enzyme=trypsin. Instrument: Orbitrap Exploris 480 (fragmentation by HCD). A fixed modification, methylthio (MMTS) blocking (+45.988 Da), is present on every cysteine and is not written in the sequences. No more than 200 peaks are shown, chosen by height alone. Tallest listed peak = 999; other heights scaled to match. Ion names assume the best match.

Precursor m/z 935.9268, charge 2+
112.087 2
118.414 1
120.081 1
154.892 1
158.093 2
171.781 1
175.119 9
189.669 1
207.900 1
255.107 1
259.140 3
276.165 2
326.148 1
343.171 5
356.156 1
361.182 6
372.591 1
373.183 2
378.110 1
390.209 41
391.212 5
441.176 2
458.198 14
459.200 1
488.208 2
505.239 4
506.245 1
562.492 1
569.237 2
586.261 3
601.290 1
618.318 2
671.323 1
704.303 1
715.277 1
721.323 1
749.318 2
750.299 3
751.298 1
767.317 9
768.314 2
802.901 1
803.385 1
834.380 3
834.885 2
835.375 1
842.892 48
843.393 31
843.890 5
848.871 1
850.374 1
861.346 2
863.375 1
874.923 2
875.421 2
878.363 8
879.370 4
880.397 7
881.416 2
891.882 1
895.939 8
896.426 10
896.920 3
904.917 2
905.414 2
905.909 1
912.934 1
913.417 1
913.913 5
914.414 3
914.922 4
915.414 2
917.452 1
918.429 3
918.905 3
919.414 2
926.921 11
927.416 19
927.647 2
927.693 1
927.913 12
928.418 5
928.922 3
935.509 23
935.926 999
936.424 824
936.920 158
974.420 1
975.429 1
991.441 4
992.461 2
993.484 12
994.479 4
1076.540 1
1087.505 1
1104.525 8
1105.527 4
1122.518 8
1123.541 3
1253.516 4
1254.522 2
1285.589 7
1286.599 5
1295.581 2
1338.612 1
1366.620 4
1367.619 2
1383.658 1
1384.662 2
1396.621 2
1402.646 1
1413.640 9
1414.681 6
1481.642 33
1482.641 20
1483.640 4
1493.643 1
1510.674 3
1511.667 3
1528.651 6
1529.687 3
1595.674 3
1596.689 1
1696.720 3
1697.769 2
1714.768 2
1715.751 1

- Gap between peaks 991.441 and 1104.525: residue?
  Between the peaks lies a gap of 113.084, matching leucine or isoleucine (L/I), for which the residue mass is 113.084.

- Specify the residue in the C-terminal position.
  Residue: arginine (R).

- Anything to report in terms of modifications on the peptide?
  No, none.

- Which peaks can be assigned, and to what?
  [(175.119, "y(1)"), (276.165, "y(2)"), (390.209, "y(3)"), (505.239, "y(4)"), (618.318, "y(5)"), (767.317, "y(6)"), (880.397, "y(7)"), (993.484, "y(8)"), (1122.518, "y(9)"), (1285.589, "y(10)"), (1413.640, "y(11)"), (1528.651, "y(12)"), (842.892, "y(13)^2+"), (343.171, "b(3)"), (458.198, "b(4)"), (586.261, "b(5)"), (749.318, "b(6)"), (878.363, "b(7)"), (991.441, "b(8)"), (1104.525, "b(9)"), (1253.516, "b(10)"), (1366.620, "b(11)"), (1481.642, "b(12)"), (1595.674, "b(13)"), (1696.720, "b(14)"), (848.871, "b(14)^2+"), (158.093, "y(1)-NH3"), (259.140, "y(2)-NH3"), (373.183, "y(3)-NH3"), (488.208, "y(4)-NH3"), (601.290, "y(5)-NH3"), (750.299, "y(6)-NH3"), (863.375, "y(7)-NH3"), (1396.621, "y(11)-NH3"), (1510.674, "y(12)-H2O"), (1511.667, "y(12)-NH3"), (834.380, "y(13)-NH3^2+"), (891.882, "y(14)-NH3^2+"), (326.148, "b(3)-NH3"), (441.176, "b(4)-NH3"), (569.237, "b(5)-NH3"), (861.346, "b(7)-NH3"), (974.420, "b(8)-NH3"), (1087.505, "b(9)-NH3"), (721.323, "a(6)"), (1076.540, "a(9)"), (1338.612, "a(11)"), (926.921, "precursor-H2O^2+"), (927.416, "precursor-NH3^2+"), (935.926, "precursor^2+"), (112.087, "imm(R-NH3)"), (391.212, "y(3) 13C"), (459.200, "b(4) 13C"), (506.245, "y(4) 13C"), (751.298, "y(6)-NH3 13C"), (768.314, "y(6) 13C"), (834.885, "y(13)-NH3^2+ 13C"), (843.393, "y(13)^2+ 13C"), (843.890, "y(13)^2+ 13C2"), (879.370, "b(7) 13C"), (927.913, "precursor-NH3^2+ 13C"), (928.418, "precursor-NH3^2+ 13C2"), (928.922, "precursor-NH3^2+ 13C3"), (936.424, "precursor^2+ 13C"), (936.920, "precursor^2+ 13C2"), (975.429, "b(8)-NH3 13C"), (994.479, "y(8) 13C"), (1105.527, "b(9) 13C"), (1254.522, "b(10) 13C"), (1286.599, "y(10) 13C"), (1367.619, "b(11) 13C"), (1482.641, "b(12) 13C"), (1483.640, "b(12) 13C2"), (1596.689, "b(13) 13C")]

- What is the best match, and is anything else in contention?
  #1 ADRDQYELLCLDNTR 0.99

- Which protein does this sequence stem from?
  Serotransferrin (Tf, P12346), residues 237 to 251; number of other genes with the same peptide: 1.

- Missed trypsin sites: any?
  Missed cleavage count: 1; located after R3.

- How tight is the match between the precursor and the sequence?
  m/z calculated: 935.9247. Resulting error: +2.2 ppm.

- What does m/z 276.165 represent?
  That's y(2) at m/z 276.165, in other words the last 2 residues (TR), charge 1+.